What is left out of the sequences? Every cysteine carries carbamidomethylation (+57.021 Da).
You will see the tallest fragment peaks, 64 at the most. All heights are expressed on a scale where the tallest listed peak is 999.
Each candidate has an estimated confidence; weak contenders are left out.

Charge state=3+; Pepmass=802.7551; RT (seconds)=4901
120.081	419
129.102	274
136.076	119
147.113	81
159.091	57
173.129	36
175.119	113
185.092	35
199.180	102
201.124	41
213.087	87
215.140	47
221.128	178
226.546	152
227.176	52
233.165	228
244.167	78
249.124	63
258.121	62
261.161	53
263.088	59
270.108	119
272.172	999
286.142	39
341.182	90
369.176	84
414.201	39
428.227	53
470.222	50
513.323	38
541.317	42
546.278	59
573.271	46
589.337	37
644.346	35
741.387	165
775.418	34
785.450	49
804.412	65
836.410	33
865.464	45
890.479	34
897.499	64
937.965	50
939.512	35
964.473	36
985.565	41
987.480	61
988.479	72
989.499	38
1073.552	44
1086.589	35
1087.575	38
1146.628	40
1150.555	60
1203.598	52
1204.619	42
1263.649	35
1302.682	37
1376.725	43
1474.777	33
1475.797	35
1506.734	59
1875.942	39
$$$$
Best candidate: FLPDGVGFVYLNNTKPGLSDPR - 60%
Neutral mass: 2405.243 Da
Matched peaks:
120.08: immonium F
136.08: immonium Y
173.13: int. LS-28
175.12: y(1)
185.09: int. PD-28
201.12: int. LS
213.09: int. PD
233.17: a(2)
261.16: b(2)
270.11: int. PDG
272.17: y(2)
369.18: int. PDGV
470.22: int. PGLSD
573.27: int. PDGVGF
644.35: y(6)
741.39: y(7)
1073.55: y(20)(2+)
1474.78: y(13)

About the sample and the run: Species: Fervidobacterium pennivorans DSM 9078. Experimental condition: strain: DSM 9078; genome: CP003260. The peptides result from digestion with trypsin. Instrument: Orbitrap Exploris 480.